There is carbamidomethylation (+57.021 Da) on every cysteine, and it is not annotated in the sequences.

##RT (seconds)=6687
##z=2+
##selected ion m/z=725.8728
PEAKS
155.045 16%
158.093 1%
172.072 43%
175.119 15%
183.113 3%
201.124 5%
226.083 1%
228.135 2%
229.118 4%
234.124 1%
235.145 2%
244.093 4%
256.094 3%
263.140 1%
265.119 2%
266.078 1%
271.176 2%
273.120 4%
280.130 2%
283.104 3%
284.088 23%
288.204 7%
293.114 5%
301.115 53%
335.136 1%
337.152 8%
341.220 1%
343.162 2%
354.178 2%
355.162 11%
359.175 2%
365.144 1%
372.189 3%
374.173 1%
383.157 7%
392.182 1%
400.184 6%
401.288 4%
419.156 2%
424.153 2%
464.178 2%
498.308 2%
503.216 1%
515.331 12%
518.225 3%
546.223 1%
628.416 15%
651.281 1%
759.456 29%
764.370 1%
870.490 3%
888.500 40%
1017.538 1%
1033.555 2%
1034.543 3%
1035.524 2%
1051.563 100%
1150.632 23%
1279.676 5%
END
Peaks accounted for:
1051.56 y8
301.12 b3
172.07 b2
888.50 y7
759.46 y6
284.09 b3-NH3
1150.63 y9
155.05 b2-NH3
628.42 y5
175.12 y1
515.33 y4
288.20 y2
383.16 b4-NH3
400.18 b4
201.12 int. EV-CO
1279.68 y10
293.11 int. YE
273.12 a3
229.12 int. EV
401.29 y3
244.09 int. NE
870.49 y7-H2O
372.19 a4
1034.54 y8-NH3
283.10 b3-H2O
424.15 int. YEM
228.14 int. LN
271.18 y2-NH3
235.15 int. VY-CO
265.12 int. YE-CO
343.16 int. NEV
498.31 y4-NH3
1033.56 y8-H2O
359.18 int. MLN
392.18 int. EVY
226.08 int. NE-H2O
158.09 y1-NH3
341.22 int. LNI
546.22 b5-NH3
263.14 int. VY
374.17 int. EML
Ranked matches: {"GNEVYEMLNILR": 0.99}
Mods: none | Monoisotopic mass: 1449.7286 Da | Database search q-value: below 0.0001 | Protein: Beta-hexosaminidase (BmGlcNAcase2, A4PHN7) | Species: Bombyx mori | Order not fixed by the main ion series: G1-N2

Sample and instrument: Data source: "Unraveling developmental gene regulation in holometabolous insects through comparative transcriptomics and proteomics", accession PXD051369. Species: Bombyx mori. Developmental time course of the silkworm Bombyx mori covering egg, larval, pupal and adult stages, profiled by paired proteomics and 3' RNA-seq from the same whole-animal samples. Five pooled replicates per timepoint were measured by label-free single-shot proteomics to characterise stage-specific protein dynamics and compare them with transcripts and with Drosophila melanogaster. Conditions of this sample: material: whole animal; time: pupa, day 3 post-pupation; stage: pupa. Protease: trypsin. Tandem mass spectra were obtained on Orbitrap Exploris 480 by means of HCD fragmentation.